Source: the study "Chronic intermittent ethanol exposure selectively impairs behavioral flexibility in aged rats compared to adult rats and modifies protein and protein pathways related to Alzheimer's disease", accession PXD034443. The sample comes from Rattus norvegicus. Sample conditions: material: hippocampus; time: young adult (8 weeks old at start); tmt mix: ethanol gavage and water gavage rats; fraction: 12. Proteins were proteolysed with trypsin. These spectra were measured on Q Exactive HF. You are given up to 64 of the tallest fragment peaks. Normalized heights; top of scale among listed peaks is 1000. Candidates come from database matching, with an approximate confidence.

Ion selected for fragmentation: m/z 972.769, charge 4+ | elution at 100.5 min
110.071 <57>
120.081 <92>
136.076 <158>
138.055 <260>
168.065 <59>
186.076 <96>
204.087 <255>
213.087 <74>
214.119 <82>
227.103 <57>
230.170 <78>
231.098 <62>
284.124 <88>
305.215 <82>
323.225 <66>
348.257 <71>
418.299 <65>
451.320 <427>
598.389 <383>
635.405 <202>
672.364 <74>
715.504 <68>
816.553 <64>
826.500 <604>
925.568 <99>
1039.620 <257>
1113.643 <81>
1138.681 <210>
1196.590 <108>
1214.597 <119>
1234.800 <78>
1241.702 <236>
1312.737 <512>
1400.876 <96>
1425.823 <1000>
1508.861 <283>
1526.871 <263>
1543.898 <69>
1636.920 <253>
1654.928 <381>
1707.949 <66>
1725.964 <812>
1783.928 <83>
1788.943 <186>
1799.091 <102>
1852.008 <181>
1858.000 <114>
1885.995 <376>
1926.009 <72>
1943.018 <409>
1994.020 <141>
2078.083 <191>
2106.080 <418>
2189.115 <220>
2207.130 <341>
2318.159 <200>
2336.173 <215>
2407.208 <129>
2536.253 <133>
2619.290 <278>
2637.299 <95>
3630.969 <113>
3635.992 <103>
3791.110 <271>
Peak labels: 451.32 y1, 598.39 y2, 826.50 y4, 925.57 y5, 1039.62 y6, 1138.68 y7, 418.30 b1, 715.50 b4, 816.55 b5, 1113.64 b7, 1241.70 b8, 1312.74 b9, 1425.82 b10, 1526.87 b11, 1654.93 b12, 1725.96 b13, 1886.00 b14, 1943.02 b15, 2106.08 b16, 2207.13 b17, 2336.17 b18, 2407.21 b19, 2536.25 b20, 2637.30 b21, 1508.86 b11-H2O, 1636.92 b12-H2O, 1707.95 b13-H2O, 2189.12 b17-H2O, 2318.16 b18-H2O, 2619.29 b21-H2O, 1858.00 a14, 2078.08 a16, 213.09 int TE-H2O, 214.12 int VN, 231.10 int TE, 110.07 immonium H, 120.08 immonium F, 136.08 immonium Y, 305.22 intact tag
Interpretation: [TMTpro]-IALLTHC[Carbamidomethyl]QALTQAC[Carbamidomethyl]GYTEAETIVNVLDFK[TMTpro]
Confidence: confident
Mods: a TMTpro tag on the N-terminus, carbamidomethylation on C7, carbamidomethylation on C14 and a TMTpro tag on K29 | Chemical formula: C160[13C]14H281N39[15N]4O52S2 | Cleavages seen: 24 of 28 | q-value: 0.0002 | Species: Rattus norvegicus | Order not shown by the fragments: A2-L4, H6-C7, L26-D27